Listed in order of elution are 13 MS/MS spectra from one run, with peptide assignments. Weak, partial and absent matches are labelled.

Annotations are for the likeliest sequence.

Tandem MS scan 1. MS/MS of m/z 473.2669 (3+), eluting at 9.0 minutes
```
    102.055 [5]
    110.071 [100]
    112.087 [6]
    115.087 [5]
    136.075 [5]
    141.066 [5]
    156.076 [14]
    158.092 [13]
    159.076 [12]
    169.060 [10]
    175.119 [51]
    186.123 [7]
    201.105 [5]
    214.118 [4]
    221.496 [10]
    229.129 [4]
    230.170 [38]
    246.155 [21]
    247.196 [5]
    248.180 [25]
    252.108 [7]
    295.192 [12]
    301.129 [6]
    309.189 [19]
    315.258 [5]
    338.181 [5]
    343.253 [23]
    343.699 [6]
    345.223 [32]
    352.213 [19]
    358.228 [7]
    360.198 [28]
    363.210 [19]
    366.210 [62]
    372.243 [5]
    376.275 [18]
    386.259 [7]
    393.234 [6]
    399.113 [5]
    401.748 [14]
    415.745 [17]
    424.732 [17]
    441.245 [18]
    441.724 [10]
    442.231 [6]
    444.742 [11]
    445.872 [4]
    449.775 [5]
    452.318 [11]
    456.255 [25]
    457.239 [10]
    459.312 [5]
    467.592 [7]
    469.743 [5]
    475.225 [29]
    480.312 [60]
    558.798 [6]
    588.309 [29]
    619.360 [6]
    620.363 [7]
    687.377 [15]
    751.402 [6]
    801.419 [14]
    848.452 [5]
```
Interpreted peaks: 175.119 [y1 +R], 246.155 [y2 +A], 360.198 [y3 +N], 475.225 [y4 +N(+0.98)], 588.309 [y5 +I], 687.377 [y6 +V], 801.419 [y7 +N], 469.743 [y8^2 +H], 343.253 [b1 +(+229.16)-I], 480.312 [b2 +H], 309.189 [b3^2 +H], 366.210 [b4^2 +N], 415.745 [b5^2 +V], 158.092 [y1-17], 229.129 [y2-17], 315.258 [a1], 452.318 [a2], 467.592 [parent-17^3], 186.123 [NV-28 internal], 214.118 [NV internal], 252.108 [HN internal], 442.231 [NVIN(+0.98) internal], 110.071 [imm(H)], 112.087 [imm(R-17)], 230.170 [intact tag]
Ranking:
  (+229.16)-IHHNVIN(+0.98)NAR 0.95
  (+229.16)-IHHNVINN(+0.98)AR 0.05
Calculated monoisotopic mass: 1416.7789 Da | Cleavages seen: 9 of 9 | Residues the ladder does not order: none

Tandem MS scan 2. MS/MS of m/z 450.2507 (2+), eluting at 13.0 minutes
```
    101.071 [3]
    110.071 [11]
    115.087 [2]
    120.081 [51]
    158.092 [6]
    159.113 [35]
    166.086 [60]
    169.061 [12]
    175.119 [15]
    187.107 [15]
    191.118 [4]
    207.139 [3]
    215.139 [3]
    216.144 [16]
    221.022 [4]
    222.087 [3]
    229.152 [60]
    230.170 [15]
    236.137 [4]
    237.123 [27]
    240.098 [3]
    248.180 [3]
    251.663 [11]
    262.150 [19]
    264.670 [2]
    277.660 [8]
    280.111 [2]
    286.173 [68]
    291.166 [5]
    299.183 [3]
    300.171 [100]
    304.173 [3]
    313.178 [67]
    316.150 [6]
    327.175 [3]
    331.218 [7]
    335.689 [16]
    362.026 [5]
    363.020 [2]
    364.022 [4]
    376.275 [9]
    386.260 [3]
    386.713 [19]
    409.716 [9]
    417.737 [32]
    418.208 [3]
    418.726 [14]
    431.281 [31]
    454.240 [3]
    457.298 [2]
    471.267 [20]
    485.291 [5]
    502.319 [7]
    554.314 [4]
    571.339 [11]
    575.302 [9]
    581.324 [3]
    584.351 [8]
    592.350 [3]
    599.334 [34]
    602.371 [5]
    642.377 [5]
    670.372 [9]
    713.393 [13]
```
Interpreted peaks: 175.119 [y1 +R], 471.267 [y4 +PAQ], 236.137 [y4^2], 584.351 [y5 +L], 713.393 [y6 +E], 187.107 [b2 +SV], 316.150 [b3 +E], 158.092 [y1-17], 454.240 [y4-17], 159.113 [a2], 101.071 [imm(Q)]
Ranking:
  SVELPAQR 0.55

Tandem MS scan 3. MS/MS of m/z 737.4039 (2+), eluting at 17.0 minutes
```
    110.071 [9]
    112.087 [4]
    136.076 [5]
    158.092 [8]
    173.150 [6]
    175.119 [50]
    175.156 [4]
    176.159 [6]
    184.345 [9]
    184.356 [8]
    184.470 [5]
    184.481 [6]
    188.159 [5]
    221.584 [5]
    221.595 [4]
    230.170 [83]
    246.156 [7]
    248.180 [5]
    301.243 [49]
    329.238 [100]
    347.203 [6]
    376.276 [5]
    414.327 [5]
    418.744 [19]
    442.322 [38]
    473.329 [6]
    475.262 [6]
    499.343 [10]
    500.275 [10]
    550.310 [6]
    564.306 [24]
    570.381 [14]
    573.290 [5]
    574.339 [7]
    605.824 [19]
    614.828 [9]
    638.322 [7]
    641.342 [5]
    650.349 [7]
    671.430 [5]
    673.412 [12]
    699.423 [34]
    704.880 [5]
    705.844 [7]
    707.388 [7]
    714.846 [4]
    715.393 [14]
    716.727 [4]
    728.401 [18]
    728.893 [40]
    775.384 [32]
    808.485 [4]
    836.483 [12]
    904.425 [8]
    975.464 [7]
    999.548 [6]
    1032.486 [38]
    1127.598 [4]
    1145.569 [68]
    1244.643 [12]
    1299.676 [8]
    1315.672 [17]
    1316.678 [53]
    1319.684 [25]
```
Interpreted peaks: 175.119 [y1 +R], 246.156 [y2 +A], 347.203 [y3 +T], 475.262 [y4 +Q], 638.322 [y5 +Y], 775.384 [y6 +H], 904.425 [y7 +E], 975.464 [y8 +A], 1032.486 [y9 +G], 1145.569 [y10 +L], 573.290 [y10^2], 329.238 [b1 +(+229.16)-V], 442.322 [b2 +L], 499.343 [b3 +G], 570.381 [b4 +A], 699.423 [b5 +E], 836.483 [b6 +H], 418.744 [b6^2], 999.548 [b7 +Y], 500.275 [b7^2], 1127.598 [b8 +Q], 564.306 [b8^2], 614.828 [b9^2 +T], 1299.676 [b10 +A], 650.349 [b10^2], 158.092 [y1-17], 605.824 [b9-18^2], 641.342 [b10-18^2], 301.243 [a1], 414.327 [a2], 671.430 [a5], 808.485 [a6], 728.401 [parent-18^2], 728.893 [parent-17^2], 110.071 [imm(H)], 112.087 [imm(R-17)], 136.076 [imm(Y)], 230.170 [intact tag]
Ranking:
  (+229.16)-VLGAEHYQTAR 0.99
Calculated monoisotopic mass: 1472.7939 Da | Cleavages seen: 10 of 10 | Source protein: ATP synthase subunit beta (atpD, A0A6P1ZNR4) | Residues: 356-366 | Residues the ladder does not order: none

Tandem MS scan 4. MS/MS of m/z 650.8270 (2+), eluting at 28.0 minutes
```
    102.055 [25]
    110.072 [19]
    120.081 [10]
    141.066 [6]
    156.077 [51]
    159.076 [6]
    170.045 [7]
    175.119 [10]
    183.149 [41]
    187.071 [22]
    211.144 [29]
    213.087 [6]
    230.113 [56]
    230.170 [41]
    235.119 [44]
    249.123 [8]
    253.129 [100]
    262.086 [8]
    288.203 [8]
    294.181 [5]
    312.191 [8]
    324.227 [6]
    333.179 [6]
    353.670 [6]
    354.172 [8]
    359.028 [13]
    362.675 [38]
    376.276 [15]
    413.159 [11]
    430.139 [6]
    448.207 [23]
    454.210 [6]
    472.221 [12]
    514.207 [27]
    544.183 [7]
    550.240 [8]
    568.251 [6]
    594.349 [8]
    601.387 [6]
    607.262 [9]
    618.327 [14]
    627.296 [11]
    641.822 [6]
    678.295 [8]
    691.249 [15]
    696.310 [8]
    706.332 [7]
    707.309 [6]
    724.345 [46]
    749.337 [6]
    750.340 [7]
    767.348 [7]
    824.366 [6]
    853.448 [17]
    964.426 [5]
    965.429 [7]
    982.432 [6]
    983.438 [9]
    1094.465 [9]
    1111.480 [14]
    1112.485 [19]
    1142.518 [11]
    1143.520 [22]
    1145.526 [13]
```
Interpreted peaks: 376.276 [y1 +K(+229.16)], 594.349 [y3 +SM], 853.448 [y6 +GMA], 333.179 [b1 +(+229.16)-C], 448.207 [b2 +D], 707.309 [b5 +GMA], 641.822 [parent-18^2], 230.170 [intact tag]
Ranking:
  (+229.16)-CDGMASMK(+229.16) 0.35

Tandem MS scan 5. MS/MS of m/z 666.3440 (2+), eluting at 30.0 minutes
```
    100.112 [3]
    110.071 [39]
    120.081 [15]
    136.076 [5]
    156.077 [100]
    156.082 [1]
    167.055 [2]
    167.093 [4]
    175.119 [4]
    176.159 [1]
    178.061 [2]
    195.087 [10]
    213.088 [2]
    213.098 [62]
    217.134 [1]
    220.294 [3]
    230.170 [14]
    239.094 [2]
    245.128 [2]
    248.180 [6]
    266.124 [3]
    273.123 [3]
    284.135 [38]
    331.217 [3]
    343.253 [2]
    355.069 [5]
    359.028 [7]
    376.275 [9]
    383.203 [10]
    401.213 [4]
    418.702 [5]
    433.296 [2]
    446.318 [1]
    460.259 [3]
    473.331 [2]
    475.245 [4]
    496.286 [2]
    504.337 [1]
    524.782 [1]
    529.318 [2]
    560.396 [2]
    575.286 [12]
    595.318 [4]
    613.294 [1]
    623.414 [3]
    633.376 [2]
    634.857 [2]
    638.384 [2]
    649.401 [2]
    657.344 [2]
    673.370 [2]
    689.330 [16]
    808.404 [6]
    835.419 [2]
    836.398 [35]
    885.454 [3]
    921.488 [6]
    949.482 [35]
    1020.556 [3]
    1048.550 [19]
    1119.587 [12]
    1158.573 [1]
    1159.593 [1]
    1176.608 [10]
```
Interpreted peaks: 156.077 [y1 +H], 213.098 [y2 +G], 284.135 [y3 +A], 383.203 [y4 +V], 496.286 [y5 +L], 331.217 [b1 +(+229.16)-T], 460.259 [b2 +E], 575.286 [b3 +D], 689.330 [b4 +N], 836.398 [b5 +F], 949.482 [b6 +L], 1048.550 [b7 +V], 1119.587 [b8 +A], 1176.608 [b9 +G], 195.087 [y2-18], 266.124 [y3-18], 808.404 [a5], 921.488 [a6], 1020.556 [a7], 110.071 [imm(H)], 120.081 [imm(F)], 230.170 [intact tag]
Ranking:
  (+229.16)-TEDNFLVAGH 0.99
Calculated monoisotopic mass: 1330.6720 Da | Cleavages seen: 9 of 9 | Residues the ladder does not order: none

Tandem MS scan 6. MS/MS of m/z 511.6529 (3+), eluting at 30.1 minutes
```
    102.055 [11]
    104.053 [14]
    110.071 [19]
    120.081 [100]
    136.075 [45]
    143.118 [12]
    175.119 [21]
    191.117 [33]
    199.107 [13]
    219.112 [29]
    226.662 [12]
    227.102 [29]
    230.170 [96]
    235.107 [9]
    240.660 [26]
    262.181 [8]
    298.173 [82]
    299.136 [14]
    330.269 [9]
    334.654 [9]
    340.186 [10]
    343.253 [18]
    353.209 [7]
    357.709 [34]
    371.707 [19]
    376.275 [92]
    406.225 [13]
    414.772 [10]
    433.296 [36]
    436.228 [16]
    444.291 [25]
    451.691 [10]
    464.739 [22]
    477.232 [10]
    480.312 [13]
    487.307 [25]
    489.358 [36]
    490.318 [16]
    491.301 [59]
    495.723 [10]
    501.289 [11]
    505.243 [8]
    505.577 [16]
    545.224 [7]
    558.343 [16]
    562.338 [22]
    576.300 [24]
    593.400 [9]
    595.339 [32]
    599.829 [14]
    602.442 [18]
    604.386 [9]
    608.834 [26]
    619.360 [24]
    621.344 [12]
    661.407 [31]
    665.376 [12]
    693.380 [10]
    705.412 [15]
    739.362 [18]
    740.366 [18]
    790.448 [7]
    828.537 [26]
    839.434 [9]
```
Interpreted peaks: 376.275 [y1 +K(+229.16)], 489.358 [y2 +L], 602.442 [y3 +I], 828.537 [y5 +PE], 414.772 [y5^2], 593.400 [y6^2 +K(+229.16)], 219.112 [b2 +FA], 705.412 [b4 +EK(+229.16)], 353.209 [b4^2], 191.117 [a2], 340.186 [PEI internal], 558.343 [AEK(+229.16) internal], 102.055 [imm(E)], 120.081 [imm(F)], 230.170 [intact tag]
Ranking:
  FAEK(+229.16)PEILK(+229.16) 0.99
Calculated monoisotopic mass: 1531.9380 Da | Cleavages seen: 6 of 8 | Source protein: Polyribonucleotide nucleotidyltransferase (pnp, A0ABX6NLN8) | Residues: 290-298 | Residues the ladder does not order: F1-A2, P5-E6

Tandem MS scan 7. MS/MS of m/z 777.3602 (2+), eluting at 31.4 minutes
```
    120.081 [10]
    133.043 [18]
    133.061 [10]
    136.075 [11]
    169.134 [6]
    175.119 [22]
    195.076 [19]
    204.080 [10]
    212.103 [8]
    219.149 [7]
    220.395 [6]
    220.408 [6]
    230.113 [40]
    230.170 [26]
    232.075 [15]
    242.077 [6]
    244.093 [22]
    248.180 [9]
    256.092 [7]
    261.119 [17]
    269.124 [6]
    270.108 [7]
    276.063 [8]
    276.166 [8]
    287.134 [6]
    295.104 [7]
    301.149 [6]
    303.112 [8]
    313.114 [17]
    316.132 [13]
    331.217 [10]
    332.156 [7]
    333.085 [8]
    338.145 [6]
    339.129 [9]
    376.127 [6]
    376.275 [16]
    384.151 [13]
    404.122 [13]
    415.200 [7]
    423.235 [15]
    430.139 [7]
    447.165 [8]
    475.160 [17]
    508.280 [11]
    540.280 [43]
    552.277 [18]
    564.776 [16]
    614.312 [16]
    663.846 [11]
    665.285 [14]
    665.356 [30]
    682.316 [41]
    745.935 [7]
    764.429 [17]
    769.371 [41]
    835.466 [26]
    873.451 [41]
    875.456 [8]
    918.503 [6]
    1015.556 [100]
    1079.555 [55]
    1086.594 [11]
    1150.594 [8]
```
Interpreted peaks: 175.119 [y1 +R], 276.166 [y2 +T], 423.235 [y3 +F], 552.277 [y4 +E], 665.356 [y5 +I], 764.429 [y6 +V], 835.466 [y7 +A], 1079.555 [y9 +PM(+15.99)], 540.280 [y9^2], 1150.594 [y10 +A], 244.093 [b3 +AGD], 404.122 [b4 +C(+57.02)], 475.160 [b5 +A], 918.503 [y8-64], 1015.556 [y9-64], 508.280 [y9-64^2], 1086.594 [y10-64], 376.127 [a4], 447.165 [a5], 316.132 [APM(+15.99) internal], 333.085 [GDC(+57.02) internal], 415.200 [PM(+15.99)AV internal], 120.081 [imm(F)], 133.043 [imm(C(cam))]
Ranking:
  AGDC(+57.02)APM(+15.99)AVIEFTR 0.98
Calculated monoisotopic mass: 1552.7014 Da | Cleavages seen: 10 of 13 | Source protein: Large ribosomal subunit protein bL17 (rplQ, A0ABX6NBQ7) | Residues: 105-118 | Residues the ladder does not order: A1-D3, P6-M7

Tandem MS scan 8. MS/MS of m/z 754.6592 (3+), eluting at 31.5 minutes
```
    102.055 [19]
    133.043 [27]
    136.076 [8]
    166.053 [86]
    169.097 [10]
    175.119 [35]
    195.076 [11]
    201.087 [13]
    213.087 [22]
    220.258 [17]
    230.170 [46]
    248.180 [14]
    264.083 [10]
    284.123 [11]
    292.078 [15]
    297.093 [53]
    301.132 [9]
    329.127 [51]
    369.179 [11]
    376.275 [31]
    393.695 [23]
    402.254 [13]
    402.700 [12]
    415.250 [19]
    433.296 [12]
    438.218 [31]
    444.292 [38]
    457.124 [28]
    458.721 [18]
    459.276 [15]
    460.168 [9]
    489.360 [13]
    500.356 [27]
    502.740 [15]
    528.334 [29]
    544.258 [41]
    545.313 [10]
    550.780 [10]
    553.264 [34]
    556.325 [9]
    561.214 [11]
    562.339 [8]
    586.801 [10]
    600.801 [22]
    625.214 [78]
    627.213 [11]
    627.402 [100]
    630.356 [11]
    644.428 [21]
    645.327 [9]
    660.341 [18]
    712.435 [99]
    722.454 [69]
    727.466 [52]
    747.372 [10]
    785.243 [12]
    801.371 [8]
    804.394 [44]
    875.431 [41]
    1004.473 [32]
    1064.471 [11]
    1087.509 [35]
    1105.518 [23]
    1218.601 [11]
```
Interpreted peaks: 166.053 [y1 +M(+15.99)], 297.093 [y2 +M], 457.124 [y3 +C(+57.02)], 625.214 [y5 +PA], 785.243 [y6 +C(+57.02)], 545.313 [b3 +(+229.16)-SVE], 660.341 [b4 +D], 747.372 [b5 +S], 804.394 [b6 +G], 875.431 [b7 +A], 1004.473 [b8 +E], 1105.518 [b9 +T], 1218.601 [b10 +L], 561.214 [y5-64], 1087.509 [b9-18], 329.127 [C(+57.02)PA internal], 460.168 [PAC(+57.02)M internal], 102.055 [imm(E)], 133.043 [imm(C(cam))], 230.170 [intact tag]
Ranking:
  (+229.16)-SVEDSGAETLATSC(+57.02)PAC(+57.02)MM(+15.99) 0.98
Calculated monoisotopic mass: 2260.9523 Da | Cleavages seen: 13 of 18 | Source protein: Glycolate oxidase iron-sulfur subunit (DQK91_10495, A0A6P1ZFR7) | Residues: 382-400 | Residues the ladder does not order: S1-E3, A11-S13, P15-A16

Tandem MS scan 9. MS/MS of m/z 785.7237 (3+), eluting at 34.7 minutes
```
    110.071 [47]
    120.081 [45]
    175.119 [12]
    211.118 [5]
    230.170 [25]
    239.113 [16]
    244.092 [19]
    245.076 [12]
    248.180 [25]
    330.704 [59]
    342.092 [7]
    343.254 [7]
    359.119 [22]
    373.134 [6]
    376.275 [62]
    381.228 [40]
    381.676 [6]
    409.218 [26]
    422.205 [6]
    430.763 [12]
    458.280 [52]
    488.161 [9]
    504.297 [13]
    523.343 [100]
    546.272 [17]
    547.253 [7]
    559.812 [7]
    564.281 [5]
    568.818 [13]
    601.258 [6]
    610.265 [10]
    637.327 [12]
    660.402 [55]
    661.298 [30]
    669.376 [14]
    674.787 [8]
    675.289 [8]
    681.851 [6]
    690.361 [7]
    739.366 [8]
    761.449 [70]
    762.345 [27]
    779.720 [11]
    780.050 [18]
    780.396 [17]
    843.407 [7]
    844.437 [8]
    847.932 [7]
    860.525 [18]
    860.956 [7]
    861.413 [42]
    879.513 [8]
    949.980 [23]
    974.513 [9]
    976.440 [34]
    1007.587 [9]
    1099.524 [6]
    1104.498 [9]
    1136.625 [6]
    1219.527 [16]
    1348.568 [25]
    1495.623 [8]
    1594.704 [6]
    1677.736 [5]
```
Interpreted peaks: 376.275 [y1 +K(+229.16)], 523.343 [y2 +F], 660.402 [y3 +H], 330.704 [y3^2], 761.449 [y4 +T], 381.228 [y4^2], 860.525 [y5 +V], 430.763 [y5^2], 1007.587 [y6 +F], 504.297 [y6^2], 1136.625 [y7 +E], 568.818 [y7^2], 690.361 [y9^2 +QD], 847.932 [y12^2 +TVD], 546.272 [b3 +(+229.16)-NSD], 661.298 [b4 +N(+0.98)], 762.345 [b5 +T], 861.413 [b6 +V], 976.440 [b7 +D], 1104.498 [b8 +Q], 1219.527 [b9 +D], 1348.568 [b10 +E], 1594.704 [b12 +FV], 559.812 [y7-18^2], 681.851 [y9-17^2], 739.366 [y10-17^2], 843.407 [b6-18], 1677.736 [b13-18], 779.720 [parent-18^3], 780.050 [parent-17^3], 211.118 [TH-28 internal], 239.113 [TH internal], 244.092 [DQ internal], 245.076 [DE internal], 359.119 [DQD internal], 373.134 [QDE internal], 488.161 [DQDE internal], 110.071 [imm(H)], 120.081 [imm(F)], 230.170 [intact tag]
Ranking:
  (+229.16)-NSDN(+0.98)TVDQDEFVTHFK(+229.16) 0.60
  (+229.16)-N(+0.98)SDNTVDQDEFVTHFK(+229.16) 0.40
Source protein: Calcium-binding protein (DQK91_13615, A0A6P1ZFR4) | Residues: 42-57

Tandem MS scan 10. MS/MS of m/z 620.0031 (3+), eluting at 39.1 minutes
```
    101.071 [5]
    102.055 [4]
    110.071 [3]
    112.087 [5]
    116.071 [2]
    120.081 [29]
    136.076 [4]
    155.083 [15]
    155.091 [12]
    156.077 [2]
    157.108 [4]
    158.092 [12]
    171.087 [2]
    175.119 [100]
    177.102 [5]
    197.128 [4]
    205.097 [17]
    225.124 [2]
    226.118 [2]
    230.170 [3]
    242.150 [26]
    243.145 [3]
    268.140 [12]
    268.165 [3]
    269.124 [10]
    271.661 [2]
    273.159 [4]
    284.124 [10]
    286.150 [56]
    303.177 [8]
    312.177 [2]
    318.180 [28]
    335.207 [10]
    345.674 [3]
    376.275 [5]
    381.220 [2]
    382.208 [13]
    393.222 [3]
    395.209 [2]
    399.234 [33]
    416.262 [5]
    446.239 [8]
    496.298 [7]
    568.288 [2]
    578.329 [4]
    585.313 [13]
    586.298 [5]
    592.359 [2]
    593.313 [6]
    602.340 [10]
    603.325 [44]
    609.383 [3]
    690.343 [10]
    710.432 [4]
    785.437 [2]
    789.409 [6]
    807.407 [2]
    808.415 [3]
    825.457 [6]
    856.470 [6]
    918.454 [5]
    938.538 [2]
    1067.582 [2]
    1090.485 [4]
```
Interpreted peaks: 175.119 [y1 +R], 312.177 [y2 +H], 496.298 [y4 +LA], 609.383 [y5 +I], 710.432 [y6 +T], 825.457 [y7 +D], 938.538 [y8 +L], 1067.582 [y9 +E], 690.343 [b5], 789.409 [b6 +V], 918.454 [b7 +E], 157.108 [y1-18], 158.092 [y1-17], 592.359 [y5-17], 102.055 [imm(E)], 110.071 [imm(H)], 112.087 [imm(R-17)], 230.170 [intact tag]
Ranking:
  (+229.16)-SVC(+57.02)GGVELDTILAHR at M+2 0.99
Calculated monoisotopic mass: 1854.9825 Da | Cleavages seen: 9 of 14 | Source protein: Slipin family protein (DQK91_04150, A0A6P1ZNI5) | Residues: 118-132 | Residues the ladder does not order: S1-G5, L12-A13

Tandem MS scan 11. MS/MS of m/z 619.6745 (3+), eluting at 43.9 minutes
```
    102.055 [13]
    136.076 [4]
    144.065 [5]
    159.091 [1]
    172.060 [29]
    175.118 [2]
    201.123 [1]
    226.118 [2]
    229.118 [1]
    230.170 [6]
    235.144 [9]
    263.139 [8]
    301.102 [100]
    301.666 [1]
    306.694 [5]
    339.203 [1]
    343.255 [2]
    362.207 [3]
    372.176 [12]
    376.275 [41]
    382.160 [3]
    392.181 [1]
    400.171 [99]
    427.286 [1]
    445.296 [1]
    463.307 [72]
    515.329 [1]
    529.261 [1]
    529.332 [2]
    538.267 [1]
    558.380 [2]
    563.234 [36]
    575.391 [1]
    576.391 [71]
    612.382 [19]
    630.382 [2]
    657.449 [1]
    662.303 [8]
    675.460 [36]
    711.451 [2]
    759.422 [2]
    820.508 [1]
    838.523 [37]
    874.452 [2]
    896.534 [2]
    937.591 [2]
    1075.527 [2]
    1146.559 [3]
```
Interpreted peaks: 175.118 [y1 +R], 515.329 [y4 +QIV], 612.382 [y5 +P], 306.694 [y5^2], 711.451 [y6 +V], 896.534 [y9 +GGA], 343.255 [b1 +(+229.16)-L], 529.332 [b2 +W], 630.382 [b3 +T], 759.422 [b4 +E], 874.452 [b5 +D], 1075.527 [b8 +SGG], 1146.559 [b9 +A], 102.055 [imm(E)], 159.091 [imm(W)], 230.170 [intact tag]
Ranking:
  (+229.16)-LWTEDSGGAVPQIVR 0.90
Calculated monoisotopic mass: 1855.9995 Da | Cleavages seen: 11 of 14 | Source protein: DNA 3'-5' helicase (DQK91_10835, A0A6P1ZFX8) | Residues: 314-328 | Residues the ladder does not order: Q12-V14

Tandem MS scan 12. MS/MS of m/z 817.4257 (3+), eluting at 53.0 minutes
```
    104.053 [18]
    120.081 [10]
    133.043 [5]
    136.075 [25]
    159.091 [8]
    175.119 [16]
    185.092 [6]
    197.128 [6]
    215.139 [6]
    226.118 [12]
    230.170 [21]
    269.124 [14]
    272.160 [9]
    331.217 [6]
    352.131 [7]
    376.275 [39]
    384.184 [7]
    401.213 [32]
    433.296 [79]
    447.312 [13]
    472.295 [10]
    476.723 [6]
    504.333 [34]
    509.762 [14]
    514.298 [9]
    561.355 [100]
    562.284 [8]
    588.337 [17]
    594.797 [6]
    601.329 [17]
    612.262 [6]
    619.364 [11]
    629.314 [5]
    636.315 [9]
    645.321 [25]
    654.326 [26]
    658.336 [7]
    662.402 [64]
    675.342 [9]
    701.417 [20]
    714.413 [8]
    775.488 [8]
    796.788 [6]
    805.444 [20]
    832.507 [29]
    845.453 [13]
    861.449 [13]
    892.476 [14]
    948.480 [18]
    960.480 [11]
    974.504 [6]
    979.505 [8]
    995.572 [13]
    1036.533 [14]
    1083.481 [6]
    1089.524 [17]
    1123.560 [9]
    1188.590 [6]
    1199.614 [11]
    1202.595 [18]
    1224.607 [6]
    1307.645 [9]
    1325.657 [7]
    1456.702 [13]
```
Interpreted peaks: 175.119 [y1 +R], 675.342 [y6], 974.504 [y8 +WL], 1199.614 [y10 +PQ], 472.295 [b2 +(+229.16)-LE], 136.075 [imm(Y)], 159.091 [imm(W)], 230.170 [intact tag]
Ranking:
  (+229.16)-LEYSVDSNLPQWLSGDQLR at M+1 0.55

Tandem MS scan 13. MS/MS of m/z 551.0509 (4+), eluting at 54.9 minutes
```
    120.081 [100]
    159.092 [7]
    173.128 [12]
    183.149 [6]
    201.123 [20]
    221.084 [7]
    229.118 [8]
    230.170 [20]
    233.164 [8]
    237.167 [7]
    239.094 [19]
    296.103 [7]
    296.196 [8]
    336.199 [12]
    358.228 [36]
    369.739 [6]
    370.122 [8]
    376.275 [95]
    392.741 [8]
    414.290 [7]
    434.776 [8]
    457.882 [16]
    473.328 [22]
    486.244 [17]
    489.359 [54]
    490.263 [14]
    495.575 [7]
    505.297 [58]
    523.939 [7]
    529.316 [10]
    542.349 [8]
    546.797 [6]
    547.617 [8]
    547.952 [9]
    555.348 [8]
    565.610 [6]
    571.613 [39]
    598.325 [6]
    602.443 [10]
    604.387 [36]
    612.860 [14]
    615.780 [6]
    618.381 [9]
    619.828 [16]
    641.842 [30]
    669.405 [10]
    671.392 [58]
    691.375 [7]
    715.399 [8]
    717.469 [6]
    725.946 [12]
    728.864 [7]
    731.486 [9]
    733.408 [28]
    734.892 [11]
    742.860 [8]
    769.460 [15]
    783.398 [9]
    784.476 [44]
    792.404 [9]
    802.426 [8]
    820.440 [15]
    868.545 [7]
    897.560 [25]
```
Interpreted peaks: 376.275 [y1 +K(+229.16)], 489.359 [y2 +I], 604.387 [y3 +D], 717.469 [y4 +L], 598.325 [y8^2], 641.842 [y9^2 +S], 691.375 [y10^2 +V], 734.892 [y11^2 +S], 792.404 [y12^2 +D], 358.228 [b1 +(+229.16)-Q], 505.297 [b2 +F], 618.381 [b3 +L], 733.408 [b4 +D], 820.440 [b5 +S], 783.398 [y12-18^2], 715.399 [b4-18], 802.426 [b5-18], 546.797 [parent-17^4], 201.123 [LD-28 internal], 229.118 [LD internal], 120.081 [imm(F)], 230.170 [intact tag]
Ranking:
  (+229.16)-QFLDSVSTEPLLDIK(+229.16) with a calcium ion in place of two protons (+37.947 Da) (unlocalised) 0.90
Source protein: HlyD family efflux transporter periplasmic adaptor subunit (DQK91_13225, A0A6P1ZES9) | Residues: 151-165

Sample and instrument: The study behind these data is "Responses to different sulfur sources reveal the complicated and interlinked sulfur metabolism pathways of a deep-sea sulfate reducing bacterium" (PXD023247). Species sampled: Oceanidesulfovibrio marinus. Conditions of this sample: run type: fraction series; strain: CS1; material: cells. Proteolytic enzyme: trypsin. Mass spectrometer Q Exactive Plus, fragmentation HCD.